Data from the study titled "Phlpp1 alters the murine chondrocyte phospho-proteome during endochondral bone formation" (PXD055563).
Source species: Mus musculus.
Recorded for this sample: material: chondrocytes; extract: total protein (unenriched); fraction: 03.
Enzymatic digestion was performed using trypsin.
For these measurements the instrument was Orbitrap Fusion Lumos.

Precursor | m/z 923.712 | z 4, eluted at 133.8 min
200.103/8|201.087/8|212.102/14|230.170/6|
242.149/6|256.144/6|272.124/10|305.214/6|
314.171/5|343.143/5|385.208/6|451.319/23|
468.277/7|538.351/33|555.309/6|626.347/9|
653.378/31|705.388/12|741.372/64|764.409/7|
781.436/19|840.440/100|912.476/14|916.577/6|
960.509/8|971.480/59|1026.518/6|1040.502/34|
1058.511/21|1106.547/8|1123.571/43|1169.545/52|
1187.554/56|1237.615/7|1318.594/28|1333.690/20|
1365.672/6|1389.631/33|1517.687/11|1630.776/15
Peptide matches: {"(tmtpro)-YSADVMSEMAQIAEALLQAGANPNMQDSK(tmtpro)": "99%"}
Mods: a TMTpro tag on the N-terminus and a TMTpro tag on K29
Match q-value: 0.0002
Source protein: Rabankyrin-5 (Ankfy1, Q810B6)
Residues: 338-366
Organism: Mus musculus
Order taken from the database: A13-A19, G20-A21
Identified fragments:
| m/z | ion |
|---|---|
| 200.103 | int. AQ |
| 201.087 | int. AE |
| 212.102 | int. NP |
| 242.149 | int. QI |
| 272.124 | int. AEA |
| 305.214 | whole tag |
| 314.171 | int. IAE |
| 343.143 | int. PNM |
| 385.208 | int. IAEA |
| 451.319 | y1 |
| 468.277 | b1 |
| 538.351 | y2 |
| 555.309 | b2 |
| 626.347 | b3 |
| 653.378 | y3 |
| 741.372 | b4 |
| 764.409 | y4-NH3 |
| 781.436 | y4 |
| 840.440 | b5 |
| 912.476 | y5 |
| 971.480 | b6 |
| 1026.518 | y6 |
| 1040.502 | b7-H2O |
| 1058.511 | b7 |
| 1106.547 | y7-NH3 |
| 1123.571 | y7 |
| 1169.545 | b8-H2O |
| 1187.554 | b8 |
| 1237.615 | y8 |
| 1318.594 | b9 |
| 1365.672 | y10 |
| 1389.631 | b10 |
| 1517.687 | b11 |
| 1630.776 | b12 |